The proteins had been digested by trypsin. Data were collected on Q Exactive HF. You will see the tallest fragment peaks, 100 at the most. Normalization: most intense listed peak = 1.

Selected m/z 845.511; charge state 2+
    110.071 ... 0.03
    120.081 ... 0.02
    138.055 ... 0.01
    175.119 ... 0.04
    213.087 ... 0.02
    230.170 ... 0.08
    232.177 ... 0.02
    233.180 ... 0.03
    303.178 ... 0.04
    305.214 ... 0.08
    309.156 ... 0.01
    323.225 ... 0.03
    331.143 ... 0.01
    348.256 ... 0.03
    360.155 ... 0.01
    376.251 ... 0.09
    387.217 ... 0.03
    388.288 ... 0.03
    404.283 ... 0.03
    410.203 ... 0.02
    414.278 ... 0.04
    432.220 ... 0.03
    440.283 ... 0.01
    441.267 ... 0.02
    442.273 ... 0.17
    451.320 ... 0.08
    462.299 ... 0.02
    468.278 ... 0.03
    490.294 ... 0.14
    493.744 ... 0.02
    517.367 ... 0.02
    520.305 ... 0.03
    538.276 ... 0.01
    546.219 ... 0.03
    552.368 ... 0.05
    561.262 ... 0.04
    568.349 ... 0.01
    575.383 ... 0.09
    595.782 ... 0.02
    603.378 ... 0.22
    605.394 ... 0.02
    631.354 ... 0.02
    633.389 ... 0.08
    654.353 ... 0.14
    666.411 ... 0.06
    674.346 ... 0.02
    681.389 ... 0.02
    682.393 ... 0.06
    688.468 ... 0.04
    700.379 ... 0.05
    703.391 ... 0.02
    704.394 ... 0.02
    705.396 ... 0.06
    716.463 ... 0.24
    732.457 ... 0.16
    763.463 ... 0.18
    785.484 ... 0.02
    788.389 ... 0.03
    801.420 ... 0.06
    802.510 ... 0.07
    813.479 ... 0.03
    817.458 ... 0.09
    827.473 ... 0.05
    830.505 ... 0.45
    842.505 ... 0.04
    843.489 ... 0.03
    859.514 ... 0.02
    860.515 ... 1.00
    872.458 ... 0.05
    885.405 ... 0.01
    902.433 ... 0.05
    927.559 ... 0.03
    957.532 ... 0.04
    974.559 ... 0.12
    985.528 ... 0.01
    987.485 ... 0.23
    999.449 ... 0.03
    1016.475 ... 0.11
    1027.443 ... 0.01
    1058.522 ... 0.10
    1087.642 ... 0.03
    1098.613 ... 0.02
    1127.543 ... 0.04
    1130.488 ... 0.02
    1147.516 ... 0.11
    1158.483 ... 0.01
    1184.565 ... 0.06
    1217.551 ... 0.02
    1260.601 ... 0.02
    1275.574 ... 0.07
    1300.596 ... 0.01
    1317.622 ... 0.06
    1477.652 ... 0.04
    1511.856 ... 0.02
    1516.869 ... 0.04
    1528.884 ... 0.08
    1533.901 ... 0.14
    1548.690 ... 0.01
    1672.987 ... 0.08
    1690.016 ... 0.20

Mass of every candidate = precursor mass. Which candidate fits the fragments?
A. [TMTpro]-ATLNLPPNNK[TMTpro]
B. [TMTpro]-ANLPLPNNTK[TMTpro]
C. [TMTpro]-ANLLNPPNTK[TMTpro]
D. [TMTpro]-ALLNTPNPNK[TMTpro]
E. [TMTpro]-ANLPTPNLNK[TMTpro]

Answer: C ([TMTpro]-ANLLNPPNTK[TMTpro]).

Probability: 0.99
Identified fragments:
mz,ion
305.214,whole tag
309.156,NPP internal
348.256,a1
376.251,b1
410.203,PPNT internal
451.320,y1
462.299,a2
490.294,b2
552.368,y2
575.383,a3
603.378,b3
666.411,y3
688.468,a4
716.463,b4
763.463,y4
802.510,a5
813.479,b5-17
830.505,b5
842.505,y5-18
843.489,y5-17
860.515,y5
927.559,b6
957.532,y6-17
974.559,y6
1087.642,y7
1690.016,parent
Probable second peptide in the scan: [TMTpro]-HPDFADAC[Carbamidomethyl]GLMNNNIEEQR, 3+, precursor 845.73. Ions: y1 175.119, y2 303.178, y3 432.220, y4 561.262, b3 654.353, y5 674.346, y6 788.389, b4 801.420, b5 872.458, y7 902.433, b6 987.485, y8 1016.475, b7 1058.522, y9 1147.516, y10 1260.601, b9 1275.574, y11 1317.622, y12 1477.652, y13 1548.690